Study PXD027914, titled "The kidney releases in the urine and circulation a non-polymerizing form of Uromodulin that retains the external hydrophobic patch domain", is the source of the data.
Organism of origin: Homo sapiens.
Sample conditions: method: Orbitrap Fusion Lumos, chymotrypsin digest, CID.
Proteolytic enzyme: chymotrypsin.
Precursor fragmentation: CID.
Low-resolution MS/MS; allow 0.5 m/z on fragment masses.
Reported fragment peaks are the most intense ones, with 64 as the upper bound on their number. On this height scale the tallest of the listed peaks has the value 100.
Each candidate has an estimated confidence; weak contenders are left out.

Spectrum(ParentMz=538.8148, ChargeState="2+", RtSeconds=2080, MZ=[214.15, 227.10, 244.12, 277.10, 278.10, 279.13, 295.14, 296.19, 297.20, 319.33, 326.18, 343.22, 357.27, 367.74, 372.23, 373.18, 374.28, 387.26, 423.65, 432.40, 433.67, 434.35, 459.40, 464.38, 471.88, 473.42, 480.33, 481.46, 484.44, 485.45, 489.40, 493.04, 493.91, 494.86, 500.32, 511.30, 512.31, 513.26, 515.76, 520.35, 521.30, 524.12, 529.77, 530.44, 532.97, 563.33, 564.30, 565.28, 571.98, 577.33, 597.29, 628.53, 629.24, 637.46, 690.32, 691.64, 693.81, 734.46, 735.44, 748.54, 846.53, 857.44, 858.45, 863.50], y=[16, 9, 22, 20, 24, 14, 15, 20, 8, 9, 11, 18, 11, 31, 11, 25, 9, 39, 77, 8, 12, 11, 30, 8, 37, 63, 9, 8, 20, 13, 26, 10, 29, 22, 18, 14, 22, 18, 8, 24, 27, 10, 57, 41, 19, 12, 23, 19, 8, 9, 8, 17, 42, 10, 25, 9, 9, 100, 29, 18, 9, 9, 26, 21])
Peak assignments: b2 = 214.15, y5^2+ = 319.33, b3-NH3 = 326.18, b3 = 343.22, y6^2+ = 367.74, y3 = 387.26, y7^2+ = 432.40, b8-H2O^2+ = 464.38, b8^2+ = 473.42, y8^2+ = 489.40, y4 = 500.32, prec-H2O^2+ = 529.77, b5 = 577.33, y5 = 637.46, b6 = 690.32, y6 = 734.46, y6 13C = 735.44, b7 = 846.53, y7 = 863.50
Call: VNEPHIRVL
Match confidence: secure
PTMs: none
Explained intensity: 37%
Protein match: Collagen alpha-1(VI) chain (COL6A1, P12109)
Position in protein: 978-986
Species: Homo sapiens
Measured neutral mass: 1075.615 Da
Peptide ends: one end was not made by the enzyme
Residues the ladder does not order: none